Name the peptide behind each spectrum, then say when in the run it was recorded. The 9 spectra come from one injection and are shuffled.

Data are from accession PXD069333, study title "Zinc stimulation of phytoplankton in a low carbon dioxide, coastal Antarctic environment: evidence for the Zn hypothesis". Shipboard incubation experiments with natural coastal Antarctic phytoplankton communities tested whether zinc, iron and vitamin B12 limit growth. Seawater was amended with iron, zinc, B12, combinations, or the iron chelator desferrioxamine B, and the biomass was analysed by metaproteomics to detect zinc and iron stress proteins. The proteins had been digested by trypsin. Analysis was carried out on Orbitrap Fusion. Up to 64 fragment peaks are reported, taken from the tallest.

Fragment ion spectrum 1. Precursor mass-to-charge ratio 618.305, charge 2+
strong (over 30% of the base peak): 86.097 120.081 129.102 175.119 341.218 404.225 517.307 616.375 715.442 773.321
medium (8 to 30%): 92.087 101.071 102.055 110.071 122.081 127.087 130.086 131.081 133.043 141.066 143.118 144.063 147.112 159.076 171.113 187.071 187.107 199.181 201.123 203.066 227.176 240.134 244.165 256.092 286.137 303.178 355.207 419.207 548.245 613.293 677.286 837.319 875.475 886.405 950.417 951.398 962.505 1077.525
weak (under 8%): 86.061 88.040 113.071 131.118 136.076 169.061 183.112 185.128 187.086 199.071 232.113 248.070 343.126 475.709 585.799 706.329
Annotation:
| m/z | ion |
|---|---|
| 175.119 | y1 +R |
| 303.178 | y2 +Q |
| 404.225 | y3 +T |
| 517.307 | y4 +L |
| 616.375 | y5 +V |
| 715.442 | y6 +V |
| 875.475 | y7 +C[Carbamidomethyl] |
| 962.505 | y8 +S |
| 1077.525 | y9 +D |
| 159.076 | b2 +GT |
| 141.066 | b2-H2O |
| 256.092 | b3-H2O |
| 343.126 | b4-H2O |
| 131.081 | a2 |
| 203.066 | DS internal |
| 248.070 | SC[Carbamidomethyl] internal |
| 86.097 | immonium L/I |
| 88.040 | immonium D |
| 101.071 | immonium Q |
| 133.043 | immonium C(cam) |
Match: GTDSC[Carbamidomethyl]VVLTQR (firm)
Recorded at 51.4 min

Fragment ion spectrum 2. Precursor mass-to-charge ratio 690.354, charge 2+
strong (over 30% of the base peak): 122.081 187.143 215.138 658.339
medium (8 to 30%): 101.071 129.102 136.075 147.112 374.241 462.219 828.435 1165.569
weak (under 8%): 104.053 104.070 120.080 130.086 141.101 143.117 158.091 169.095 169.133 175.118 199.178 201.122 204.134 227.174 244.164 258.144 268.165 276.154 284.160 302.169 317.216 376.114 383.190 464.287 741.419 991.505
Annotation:
| m/z | ion |
|---|---|
| 147.112 | y1 +K |
| 276.154 | y2 +E |
| 462.219 | y4 +AD |
| 658.339 | y6 +PV |
| 828.435 | y8 +GL |
| 991.505 | y9 +Y |
| 1165.569 | y11 +SS |
| 215.138 | b2 +TL |
| 302.169 | b3 +S |
| 129.102 | y1-H2O |
| 130.086 | y1-NH3 |
| 258.144 | y2-H2O |
| 284.160 | b3-H2O |
| 187.143 | a2 |
| 201.122 | LS internal |
| 268.165 | GLP internal |
| 383.190 | PVAD internal |
| 136.075 | immonium Y |
Match: TLSSYGLPVADEK (firm)
Recorded at 98.7 min

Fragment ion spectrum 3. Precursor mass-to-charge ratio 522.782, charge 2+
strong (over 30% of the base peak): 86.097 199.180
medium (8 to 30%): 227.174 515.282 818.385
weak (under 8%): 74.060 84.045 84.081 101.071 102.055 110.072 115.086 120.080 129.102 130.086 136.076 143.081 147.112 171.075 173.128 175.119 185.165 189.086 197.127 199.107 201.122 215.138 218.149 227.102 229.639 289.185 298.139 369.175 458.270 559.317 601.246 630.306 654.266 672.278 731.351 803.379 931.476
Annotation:
| m/z | ion |
|---|---|
| 147.112 | y1 +K |
| 218.149 | y2 +A |
| 289.185 | y3 +A |
| 515.282 | y5 +PE |
| 630.306 | y6 +D |
| 731.351 | y7 +T |
| 818.385 | y8 +S |
| 931.476 | y9 +L |
| 227.174 | b2 +LL |
| 129.102 | y1-H2O |
| 130.086 | y1-NH3 |
| 201.122 | y2-NH3 |
| 199.180 | a2 |
| 115.086 | AA-CO internal |
| 143.081 | AA internal |
| 171.075 | ST-H2O internal |
| 189.086 | ST internal |
| 199.107 | PE-CO internal |
| 227.102 | PE internal |
| 298.139 | PEA internal |
| 369.175 | PEAA internal |
| 74.060 | immonium T |
| 84.045 | immonium E-H2O |
| 84.081 | immonium K-NH3 |
| 86.097 | immonium L/I |
| 102.055 | immonium E |
Match: LLSTDPEAAK (firm)
Recorded at 44.1 min

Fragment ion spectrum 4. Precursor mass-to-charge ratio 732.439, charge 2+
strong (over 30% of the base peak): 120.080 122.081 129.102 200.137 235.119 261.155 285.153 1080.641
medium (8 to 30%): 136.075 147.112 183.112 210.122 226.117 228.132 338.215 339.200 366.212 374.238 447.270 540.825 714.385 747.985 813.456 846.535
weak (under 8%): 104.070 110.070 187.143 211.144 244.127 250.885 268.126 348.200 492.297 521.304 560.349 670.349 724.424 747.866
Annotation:
| m/z | ion |
|---|---|
| 147.112 | y1 +K |
| 261.155 | y2 +N |
| 374.238 | y3 +L |
| 521.304 | y4 +F |
| 846.535 | y7 +LVI |
| 492.297 | y8 2+ +H |
| 1080.641 | y9 +P |
| 540.825 | y9 2+ |
| 228.132 | b2 +QV |
| 285.153 | b3 +G |
| 366.212 | b7 2+ |
| 129.102 | y1-H2O |
| 244.127 | y2-NH3 |
| 210.122 | b2-H2O |
| 268.126 | b3-NH3 |
| 714.385 | b7-NH3 |
| 813.456 | b8-NH3 |
| 200.137 | a2 |
| 235.119 | PH internal |
| 348.200 | PHL internal |
| 447.270 | VPHL internal |
| 560.349 | PHLVI internal |
| 110.070 | immonium H |
| 120.080 | immonium F |
Match: QVGVPHLVIFLNK (firm)
Recorded at 149.4 min

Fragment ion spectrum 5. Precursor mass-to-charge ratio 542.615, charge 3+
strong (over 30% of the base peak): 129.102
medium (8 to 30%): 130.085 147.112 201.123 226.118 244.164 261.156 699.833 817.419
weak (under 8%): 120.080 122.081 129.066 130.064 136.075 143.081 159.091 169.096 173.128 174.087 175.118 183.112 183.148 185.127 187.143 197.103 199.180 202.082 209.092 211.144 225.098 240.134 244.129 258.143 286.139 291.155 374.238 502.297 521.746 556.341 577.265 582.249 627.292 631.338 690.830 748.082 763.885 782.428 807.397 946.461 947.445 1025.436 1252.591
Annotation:
| m/z | ion |
|---|---|
| 147.112 | y1 +K |
| 261.156 | y2 +N |
| 374.238 | y3 +L |
| 502.297 | y4 +Q |
| 631.338 | y5 +E |
| 817.419 | y6 +W |
| 946.461 | y7 +E |
| 699.833 | y11 2+ |
| 763.885 | y12 2+ +K |
| 1252.591 | b10 |
| 129.102 | y1-H2O |
| 130.085 | y1-NH3 |
| 244.129 | y2-NH3 |
| 577.265 | y9-NH3 2+ |
| 690.830 | y11-H2O 2+ |
| 211.144 | b2-NH3 |
| 159.091 | immonium W |
Match: VKEVSHEWEQLNK (firm)
Recorded at 58.2 min

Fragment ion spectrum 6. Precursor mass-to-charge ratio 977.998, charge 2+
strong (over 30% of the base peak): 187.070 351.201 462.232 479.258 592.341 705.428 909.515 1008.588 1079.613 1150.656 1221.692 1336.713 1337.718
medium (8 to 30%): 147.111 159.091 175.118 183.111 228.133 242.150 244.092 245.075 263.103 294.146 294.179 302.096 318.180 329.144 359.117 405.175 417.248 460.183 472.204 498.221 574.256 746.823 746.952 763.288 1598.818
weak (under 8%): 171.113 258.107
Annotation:
| m/z | ion |
|---|---|
| 147.111 | y1 +K |
| 294.179 | y2 +F |
| 351.201 | y3 +G |
| 479.258 | y4 +Q |
| 592.341 | y5 +L |
| 705.428 | y6 +L |
| 909.515 | y8 +GF |
| 1008.588 | y9 +V |
| 1079.613 | y10 +A |
| 1150.656 | y11 +A |
| 1221.692 | y12 +A |
| 1336.713 | y13 +D |
| 1598.818 | y15 +DF |
| 171.113 | b2 +LG |
| 228.133 | b3 +G |
| 472.204 | b5 +ED |
| 462.232 | y4-NH3 |
| 187.070 | GE internal |
| 242.150 | LQ internal |
| 244.092 | GGE internal |
| 245.075 | ED internal |
| 258.107 | DAA internal |
| 263.103 | DF internal |
| 302.096 | GED internal |
| 318.180 | GFL internal |
| 329.144 | DAAA internal |
| 359.117 | GGED internal |
| 405.175 | FDAA internal |
| 417.248 | VGFL internal |
| 1337.718 | y13 iso1 |
Match: LGGEDFDAAAVGFLLQGFK (firm)
Recorded at 208.6 min

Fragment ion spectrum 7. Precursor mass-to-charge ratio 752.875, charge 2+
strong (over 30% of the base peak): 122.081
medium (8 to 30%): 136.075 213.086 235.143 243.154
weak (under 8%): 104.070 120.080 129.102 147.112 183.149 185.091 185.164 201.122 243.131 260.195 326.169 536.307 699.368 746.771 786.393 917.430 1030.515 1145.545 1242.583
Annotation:
| m/z | ion |
|---|---|
| 147.112 | y1 +K |
| 260.195 | y2 +L |
| 536.307 | y4 +FE |
| 699.368 | y5 +Y |
| 786.393 | y6 +S |
| 917.430 | y7 +M |
| 1030.515 | y8 +L |
| 1145.545 | y9 +D |
| 1242.583 | y10 +P |
| 129.102 | y1-H2O |
| 235.143 | a2 |
| 326.169 | PDL internal |
| 120.080 | immonium F |
| 136.075 | immonium Y |
Match: YVPDLMSYFELK (firm)
Recorded at 198.3 min

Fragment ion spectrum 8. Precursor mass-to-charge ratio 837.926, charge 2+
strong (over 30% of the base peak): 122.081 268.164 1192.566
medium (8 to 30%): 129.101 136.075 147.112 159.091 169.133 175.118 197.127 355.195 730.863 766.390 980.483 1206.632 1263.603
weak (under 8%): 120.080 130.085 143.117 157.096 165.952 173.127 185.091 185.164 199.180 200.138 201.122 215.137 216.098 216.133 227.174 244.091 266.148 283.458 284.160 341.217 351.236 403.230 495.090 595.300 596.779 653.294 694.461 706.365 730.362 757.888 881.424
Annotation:
| m/z | ion |
|---|---|
| 175.118 | y1 +R |
| 653.294 | y5 |
| 766.390 | y6 +L |
| 881.424 | y7 +D |
| 980.483 | y8 +V |
| 1192.566 | y10 +PD |
| 596.779 | y10 2+ |
| 1263.603 | y11 +A |
| 730.362 | y13 2+ +PV |
| 216.133 | b2 +KS |
| 266.148 | SPV-H2O internal |
| 268.164 | PVA internal |
| 284.160 | SPV internal |
| 355.195 | SPVA internal |
| 120.080 | immonium F |
| 730.863 | y13 2+ iso1 |
Match: KSPVAPDVDLEFMAR (firm)
Recorded at 130.0 min

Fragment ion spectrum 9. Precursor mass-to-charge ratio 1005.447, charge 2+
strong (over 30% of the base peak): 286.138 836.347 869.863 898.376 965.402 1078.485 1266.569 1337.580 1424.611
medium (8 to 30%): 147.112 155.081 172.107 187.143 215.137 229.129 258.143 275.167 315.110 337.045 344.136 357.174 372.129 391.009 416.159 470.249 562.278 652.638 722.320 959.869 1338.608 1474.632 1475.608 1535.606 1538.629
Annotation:
| m/z | ion |
|---|---|
| 147.112 | y1 +K |
| 275.167 | y2 +Q |
| 562.278 | y5 +SAE |
| 722.320 | y6 +C[Carbamidomethyl] |
| 836.347 | y7 +N |
| 965.402 | y8 +E |
| 1078.485 | y9 +L |
| 1266.569 | y11 +ST |
| 1337.580 | y12 +A |
| 1424.611 | y13 +S |
| 869.863 | y16 2+ +PGC[Carbamidomethyl] |
| 898.376 | y17 2+ +G |
| 215.137 | b2 +TL |
| 1535.606 | b15 |
| 258.143 | y2-NH3 |
| 187.143 | a2 |
| 155.081 | GP internal |
| 315.110 | PGC[Carbamidomethyl] internal |
| 357.174 | LEN internal |
| 372.129 | GPGC[Carbamidomethyl] internal |
Match: TLGPGC[Carbamidomethyl]SASTLENC[Carbamidomethyl]SAEQK (firm)
Recorded at 69.6 min